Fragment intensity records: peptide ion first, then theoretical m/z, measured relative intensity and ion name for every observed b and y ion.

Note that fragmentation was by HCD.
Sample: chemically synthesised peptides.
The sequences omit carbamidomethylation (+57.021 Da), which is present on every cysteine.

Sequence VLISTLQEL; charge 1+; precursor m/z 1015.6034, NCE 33
1. (132.102 | 15) (y1)
2. (213.160 | 100) (b2)
3. (261.145 | 3) (y2)
4. (326.244 | 63) (b3)
5. (389.203 | 14) (y3)
6. (413.276 | 9) (b4)
7. (502.287 | 3) (y4)
8. (514.324 | 30) (b5)
9. (627.408 | 6) (b6)
10. (755.466 | 4) (b7)
11. (884.509 | 4) (b8)

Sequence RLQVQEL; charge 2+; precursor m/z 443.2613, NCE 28
1. (132.102 | 44) (y1)
2. (249.163 | 19) (b4 2+)
3. (261.145 | 9) (y2)
4. (270.192 | 6) (b2)
5. (313.193 | 9) (b5 2+)
6. (377.714 | 7) (b6 2+)
7. (389.203 | 2) (y3)
8. (398.251 | 54) (b3)
9. (497.319 | 80) (b4)
10. (625.378 | 100) (b5)
11. (754.421 | 82) (b6)

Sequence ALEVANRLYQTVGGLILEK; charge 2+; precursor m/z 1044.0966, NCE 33
1. (147.113 | 45) (y1)
2. (185.128 | 23) (b2)
3. (276.155 | 62) (y2)
4. (314.171 | 27) (b3)
5. (389.239 | 100) (y3)
6. (413.239 | 13) (b4)
7. (484.277 | 3) (b5)
8. (502.324 | 48) (y4)
9. (579.817 | 15) (b10 2+)
10. (615.408 | 11) (y5)
11. (630.341 | 52) (b11 2+)
12. (672.429 | 12) (y6)
13. (679.875 | 14) (b12 2+)
14. (708.386 | 32) (b13 2+)
15. (729.451 | 63) (y7)
16. (736.896 | 50) (b14 2+)
17. (754.421 | 19) (b7)
18. (793.438 | 10) (b15 2+)
19. (828.519 | 12) (y8)
20. (867.505 | 29) (b8)
21. (887.515 | 19) (y16 2+)
22. (929.567 | 16) (y9)
23. (952.036 | 3) (y17 2+)
24. (1030.568 | 43) (b9)
25. (1057.625 | 10) (y10)
26. (1158.627 | 42) (b10)
27. (1220.688 | 3) (y11)
28. (1259.674 | 28) (b11)
29. (1358.743 | 41) (b12)
30. (1415.764 | 15) (b13)
31. (1472.786 | 29) (b14)
32. (1585.870 | 28) (b15)
33. (1698.954 | 21) (b16)
34. (1812.038 | 10) (b17)

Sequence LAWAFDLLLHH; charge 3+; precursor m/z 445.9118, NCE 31
1. (156.077 | 100) (y1)
2. (185.128 | 50) (b2)
3. (203.614 | 3) (y3 2+)
4. (260.156 | 8) (y4 2+)
5. (293.136 | 71) (y2)
6. (316.698 | 5) (y5 2+)
7. (371.208 | 21) (b3)
8. (374.211 | 4) (y6 2+)
9. (406.220 | 66) (y3)
10. (442.245 | 24) (b4)
11. (447.745 | 13) (y7 2+)
12. (483.264 | 10) (y8 2+)
13. (519.304 | 56) (y4)
14. (576.303 | 7) (y9 2+)
15. (589.313 | 4) (b5)
16. (611.822 | 3) (y10 2+)
17. (632.388 | 34) (y5)
18. (704.340 | 11) (b6)
19. (747.415 | 45) (y6)
20. (817.424 | 3) (b7)
21. (894.483 | 57) (y7)
22. (965.520 | 56) (y8)

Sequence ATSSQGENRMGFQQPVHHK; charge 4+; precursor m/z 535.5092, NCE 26
1. (147.113 | 3) (y1)
2. (173.092 | 29) (b2)
3. (284.172 | 4) (y2)
4. (309.180 | 6) (y5 2+)
5. (421.231 | 4) (y3)
6. (437.238 | 2) (y7 2+)
7. (493.586 | 2) (y12 3+)
8. (555.607 | 16) (y14 3+)
9. (598.294 | 19) (y15 3+)
10. (617.352 | 28) (y5)
11. (627.304 | 27) (y16 3+)
12. (656.315 | 100) (y17 3+)
13. (689.997 | 13) (y18 3+)
14. (739.875 | 4) (y12 2+)
15. (745.410 | 3) (y6)
16. (804.397 | 3) (y13 2+)
17. (832.907 | 32) (y14 2+)
18. (896.937 | 8) (y15 2+)

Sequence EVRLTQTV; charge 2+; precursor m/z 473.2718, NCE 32
1. (118.086 | 51) (y1)
2. (219.134 | 65) (y2)
3. (229.118 | 5) (b2)
4. (364.208 | 4) (b6 2+)
5. (385.219 | 16) (b3)
6. (414.732 | 6) (b7 2+)
7. (498.303 | 11) (b4)
8. (599.351 | 43) (b5)
9. (717.425 | 13) (y6)
10. (727.410 | 100) (b6)
11. (828.457 | 35) (b7)